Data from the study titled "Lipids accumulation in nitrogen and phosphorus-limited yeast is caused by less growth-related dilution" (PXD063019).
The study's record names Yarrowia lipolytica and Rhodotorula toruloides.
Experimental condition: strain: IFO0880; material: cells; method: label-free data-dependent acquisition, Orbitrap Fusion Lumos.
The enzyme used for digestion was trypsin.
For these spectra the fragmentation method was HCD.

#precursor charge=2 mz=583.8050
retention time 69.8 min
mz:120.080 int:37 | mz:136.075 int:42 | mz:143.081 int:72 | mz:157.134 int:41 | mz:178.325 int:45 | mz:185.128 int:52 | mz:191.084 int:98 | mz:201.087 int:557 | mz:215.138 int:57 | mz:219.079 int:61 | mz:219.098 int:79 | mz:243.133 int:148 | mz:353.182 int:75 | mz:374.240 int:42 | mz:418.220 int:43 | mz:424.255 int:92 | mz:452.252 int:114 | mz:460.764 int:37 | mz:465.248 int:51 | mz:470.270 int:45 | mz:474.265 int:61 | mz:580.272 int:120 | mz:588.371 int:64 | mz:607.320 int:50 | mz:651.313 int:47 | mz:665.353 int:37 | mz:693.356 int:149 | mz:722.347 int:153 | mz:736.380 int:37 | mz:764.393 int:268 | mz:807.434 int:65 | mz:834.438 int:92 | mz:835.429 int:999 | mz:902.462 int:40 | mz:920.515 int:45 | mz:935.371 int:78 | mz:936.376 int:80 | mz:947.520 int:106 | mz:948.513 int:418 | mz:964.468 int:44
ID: LDVHDIAALEA, probability 99%
Formula: C51H83N13O18
Calculated mass: 1165.5979 Da
Error: -2.1 ppm
Share of listed intensity explained: 67%
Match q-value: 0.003
Order taken from the database: L1-H4, E10-A11
What each peak is: AA internal at 143.081 | IA-CO internal at 157.134 | IA internal at 185.128 | y2-H2O at 201.087 | LE-CO internal at 215.138 | y2 at 219.098 | LE internal at 243.133 | b8++ at 418.220 | b4 at 465.248 | b5 at 580.272 | b6 at 693.356 | b7 at 764.393 | a8 at 807.434 | b8 at 835.429 | a9 at 920.515 | b9 at 948.513